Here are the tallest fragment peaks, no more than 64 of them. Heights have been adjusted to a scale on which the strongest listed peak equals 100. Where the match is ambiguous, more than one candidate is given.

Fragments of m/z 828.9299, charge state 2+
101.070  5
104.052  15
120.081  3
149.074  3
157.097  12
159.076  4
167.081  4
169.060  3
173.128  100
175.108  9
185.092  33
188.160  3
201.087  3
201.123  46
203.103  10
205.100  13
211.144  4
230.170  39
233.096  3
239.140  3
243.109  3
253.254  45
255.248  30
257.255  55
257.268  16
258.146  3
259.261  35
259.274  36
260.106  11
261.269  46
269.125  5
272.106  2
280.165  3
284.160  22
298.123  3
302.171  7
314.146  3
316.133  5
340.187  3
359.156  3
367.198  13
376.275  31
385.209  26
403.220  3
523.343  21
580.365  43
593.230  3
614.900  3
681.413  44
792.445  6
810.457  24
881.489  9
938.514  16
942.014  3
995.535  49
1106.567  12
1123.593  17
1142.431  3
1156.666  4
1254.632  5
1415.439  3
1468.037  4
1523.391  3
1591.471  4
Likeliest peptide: SITTMQGGAETGFK[TMT6plex] - 99%
Molecular formula: C68[13C]4H118N17[15N]O24S; Precursor error: +3.7 ppm; Protein match: Actin-modulator (MGAL_10B082711, A0A8B6HGI4); Protein's organism: Mytilus galloprovincialis; Measured neutral mass: 1655.845 Da
Assigned peaks: 101.070 = immonium Q; 104.052 = immonium M; 120.081 = immonium F; 159.076 = int(TG); 173.128 = a2; 175.108 = int(TT-CO); 185.092 = int(TT-H2O); 201.087 = int(AE); 201.123 = b2; 203.103 = int(TT); 205.100 = int(TM-CO); 230.170 = cleaved tag; 233.096 = int(TM); 243.109 = int(QGG); 260.106 = int(MQ); 284.160 = b3-H2O; 302.171 = b3; 314.146 = int(QGGA); 359.156 = int(GAET); 376.275 = y1; 385.209 = b4-H2O; 403.220 = b4; 523.343 = y2; 580.365 = y3; 681.413 = y4; 792.445 = y5-H2O; 810.457 = y5; 881.489 = y6; 938.514 = y7; 995.535 = y8; 1106.567 = y9-NH3; 1123.593 = y9; 1254.632 = y10

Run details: Taxonomy: Mytilus galloprovincialis. Experimental condition: run type: fraction series; material: hemocytes; tmt mix: 5 control and 5 Vibrio splendidus infected pools; fraction: high pH fraction 4. The protease here was trypsin. The spectra were recorded on LTQ Orbitrap Elite.